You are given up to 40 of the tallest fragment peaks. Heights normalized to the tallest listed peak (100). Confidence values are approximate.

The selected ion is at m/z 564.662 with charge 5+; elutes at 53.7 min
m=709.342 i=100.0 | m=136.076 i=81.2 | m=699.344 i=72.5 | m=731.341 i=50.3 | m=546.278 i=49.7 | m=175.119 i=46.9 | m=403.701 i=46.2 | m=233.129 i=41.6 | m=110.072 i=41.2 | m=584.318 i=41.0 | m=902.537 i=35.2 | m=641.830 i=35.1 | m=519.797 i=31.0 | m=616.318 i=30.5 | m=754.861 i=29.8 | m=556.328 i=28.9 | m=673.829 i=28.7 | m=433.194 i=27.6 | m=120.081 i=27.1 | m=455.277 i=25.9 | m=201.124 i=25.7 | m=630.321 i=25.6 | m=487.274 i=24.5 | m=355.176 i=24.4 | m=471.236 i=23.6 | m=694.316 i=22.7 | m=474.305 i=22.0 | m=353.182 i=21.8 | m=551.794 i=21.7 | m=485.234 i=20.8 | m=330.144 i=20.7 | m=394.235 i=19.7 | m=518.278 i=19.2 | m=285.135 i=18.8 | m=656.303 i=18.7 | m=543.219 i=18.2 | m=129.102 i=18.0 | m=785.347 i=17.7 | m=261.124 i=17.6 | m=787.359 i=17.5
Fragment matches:
* 175.119 = y1 +R
* 518.278 = y4 +PVM(+15.99)
* 394.235 = y6^2+ +LR
* 487.274 = y7^2+ +W
* 551.794 = y8^2+ +E
* 616.318 = y9^2+ +E
* 673.829 = y10^2+ +D
* 731.341 = y11^2+ +D
* 433.194 = b4
* 546.278 = b5 +I
* 709.342 = b6 +Y
* 355.176 = b6^2+
* 403.701 = b7^2+ +P
* 485.234 = b8^2+ +Y
* 455.277 = y7-64^2+
* 519.797 = y8-64^2+
* 584.318 = y9-64^2+
* 641.830 = y10-64^2+
* 699.344 = y11-64^2+
* 233.129 = int(YP-28)
* 261.124 = int(YP)
* 110.072 = imm. H
* 136.076 = imm. Y
Rank 1: ASHHIYPYSSSQDDEEWLRPVM(+15.99)R (99%)
Modified residues: oxidation on M22
Calculated mass: 2818.2769 Da
Matched intensity: 70%
Bonds covered: 13 of 22
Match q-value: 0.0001
Protein: SWI/SNF complex subunit SMARCC1 (SMARCC1, Q92922)
Taxon: Homo sapiens
Precursor neutral mass: 2818.274 Da
Order taken from the database: A1-H4, S9-Q12, L18-R19, P20-M22

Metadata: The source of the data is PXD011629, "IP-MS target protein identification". Conditions of this sample: material: SDS-PAGE gel band of immunoprecipitate; treatment: immunoprecipitation with monoclonal antibody; extract: antibody pull-down, in-gel digest. The digest was prepared with trypsin. Precursor fragmentation: HCD.